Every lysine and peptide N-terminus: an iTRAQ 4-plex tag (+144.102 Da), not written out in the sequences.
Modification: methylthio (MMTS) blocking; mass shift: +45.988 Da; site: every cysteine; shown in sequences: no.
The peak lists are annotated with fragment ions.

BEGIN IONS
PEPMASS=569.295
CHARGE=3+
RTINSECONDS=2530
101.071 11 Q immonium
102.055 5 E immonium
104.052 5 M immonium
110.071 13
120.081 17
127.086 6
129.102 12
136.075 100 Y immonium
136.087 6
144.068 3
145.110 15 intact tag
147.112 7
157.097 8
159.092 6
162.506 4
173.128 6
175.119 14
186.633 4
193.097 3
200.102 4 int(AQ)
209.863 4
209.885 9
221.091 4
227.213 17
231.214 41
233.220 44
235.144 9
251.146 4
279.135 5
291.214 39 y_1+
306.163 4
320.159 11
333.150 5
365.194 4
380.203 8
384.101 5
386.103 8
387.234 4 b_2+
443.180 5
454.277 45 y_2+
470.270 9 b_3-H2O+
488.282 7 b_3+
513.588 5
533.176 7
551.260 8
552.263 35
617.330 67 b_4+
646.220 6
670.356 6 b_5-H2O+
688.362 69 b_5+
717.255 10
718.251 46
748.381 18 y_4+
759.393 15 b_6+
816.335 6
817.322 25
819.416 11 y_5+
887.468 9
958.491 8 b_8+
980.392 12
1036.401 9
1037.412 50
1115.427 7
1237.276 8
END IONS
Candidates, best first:
1. ELTEAAQAMYYK | very strong, 99%
Mods: only the fixed ones
Calculated mass: 1704.8636 Da
Share of listed intensity explained: 45%
Precursor neutral mass: 1704.863 Da

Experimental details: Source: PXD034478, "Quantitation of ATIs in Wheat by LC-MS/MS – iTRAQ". The study's record names Triticum aestivum and Triticum turgidum subsp. durum. Experimental condition: material: wholemeal flour (grain); extract: total extractable protein (50% 1-propanol, Tris-HCl, DTT), tryptic peptides; itraq mix: control cultivar (114, 116) and ATI-silenced line (115, 117). Proteins were subjected to digestion with trypsin. For these measurements the instrument was Q Exactive HF.